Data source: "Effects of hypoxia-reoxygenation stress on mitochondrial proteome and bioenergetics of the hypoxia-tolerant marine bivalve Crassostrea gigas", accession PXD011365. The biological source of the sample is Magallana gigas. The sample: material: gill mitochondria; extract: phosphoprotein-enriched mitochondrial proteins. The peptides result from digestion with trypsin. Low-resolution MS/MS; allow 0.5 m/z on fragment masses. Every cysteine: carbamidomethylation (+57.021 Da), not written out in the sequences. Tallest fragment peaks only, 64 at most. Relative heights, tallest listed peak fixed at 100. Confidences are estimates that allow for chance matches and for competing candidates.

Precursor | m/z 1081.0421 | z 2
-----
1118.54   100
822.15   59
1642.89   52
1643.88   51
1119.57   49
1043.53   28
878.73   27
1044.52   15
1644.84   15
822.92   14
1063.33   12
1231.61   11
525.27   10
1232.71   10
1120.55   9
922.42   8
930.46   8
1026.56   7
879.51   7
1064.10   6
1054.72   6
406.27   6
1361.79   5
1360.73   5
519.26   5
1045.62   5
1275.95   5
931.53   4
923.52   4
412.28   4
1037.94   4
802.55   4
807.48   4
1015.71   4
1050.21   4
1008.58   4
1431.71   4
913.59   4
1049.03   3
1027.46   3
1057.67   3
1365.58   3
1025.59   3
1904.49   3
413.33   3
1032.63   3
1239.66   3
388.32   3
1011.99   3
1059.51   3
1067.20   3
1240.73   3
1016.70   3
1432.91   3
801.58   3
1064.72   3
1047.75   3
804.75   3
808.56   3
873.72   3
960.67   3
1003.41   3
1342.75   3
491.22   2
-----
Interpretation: ELYIPNAEIPVDFDELQR 99%
Modified residues: none
Formula: C98H149N23O32
Theoretical neutral mass: 2160.0739 Da
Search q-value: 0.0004
Observed mass: 2160.070 Da
What each peak is: y6 at 807.48; y7 at 922.42; y9 at 1118.54; y10 at 1231.61; y11 at 1360.73; y12 at 1431.71; y14 at 1642.89; y14²⁺ at 822.15; y15²⁺ at 878.73; b3 at 406.27; b4 at 519.26; b8 at 930.46; b9 at 1043.53; b11 at 1239.66; y8-H2O at 1003.41; y11-H2O at 1342.75; b3-H2O at 388.32; b9-H2O at 1025.59; b9-NH3 at 1026.56; a4 at 491.22; y7 iso1 at 923.52; b8 iso1 at 931.53; b9-NH3 iso1 at 1027.46; b9 iso1 at 1044.52; y9 iso1 at 1119.57; y10 iso1 at 1232.71; b11 iso1 at 1240.73; y11 iso1 at 1361.79; y14 iso1 at 1643.88